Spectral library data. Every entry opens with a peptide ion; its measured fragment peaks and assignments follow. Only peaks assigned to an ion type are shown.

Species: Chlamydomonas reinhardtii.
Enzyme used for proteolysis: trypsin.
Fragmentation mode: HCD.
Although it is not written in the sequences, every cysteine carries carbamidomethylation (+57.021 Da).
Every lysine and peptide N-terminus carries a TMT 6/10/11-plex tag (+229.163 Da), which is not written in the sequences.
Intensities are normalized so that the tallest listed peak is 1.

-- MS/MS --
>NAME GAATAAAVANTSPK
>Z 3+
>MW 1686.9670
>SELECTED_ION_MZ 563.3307
#Peak m/z, rel_int, ion
230.169, 0.783, tag ion
237.166, 0.126, y2^2
287.191, 0.116, b1
376.274, 0.590, y1
473.326, 1.000, y2
530.309, 0.192, b4
560.358, 0.179, y3
573.350, 0.150, a5
601.348, 0.619, b5
661.404, 0.104, y4
672.384, 0.788, b6
743.422, 0.808, b7
842.491, 0.131, b8
Conf.: almost certain

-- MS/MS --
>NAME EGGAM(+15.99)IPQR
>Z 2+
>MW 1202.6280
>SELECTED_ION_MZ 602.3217
#Peak m/z, rel_int, ion
112.086, 0.032, immonium R-NH3
158.091, 0.050, y1-NH3
175.118, 0.249, y1
230.169, 0.287, tag ion
286.150, 0.027, y2-NH3
331.217, 0.024, a1
359.210, 0.069, b1
383.202, 0.197, y3-NH3
400.230, 0.085, y3
513.314, 0.030, y4
516.295, 0.023, a4
544.290, 0.140, b4
570.319, 1.000, prec-CH4SO^2
627.327, 0.210, b5-CH4SO
691.322, 0.099, b5
740.411, 0.137, b6-CH4SO
781.427, 0.099, y8-CH4SO
804.410, 0.026, b6
Conf.: almost certain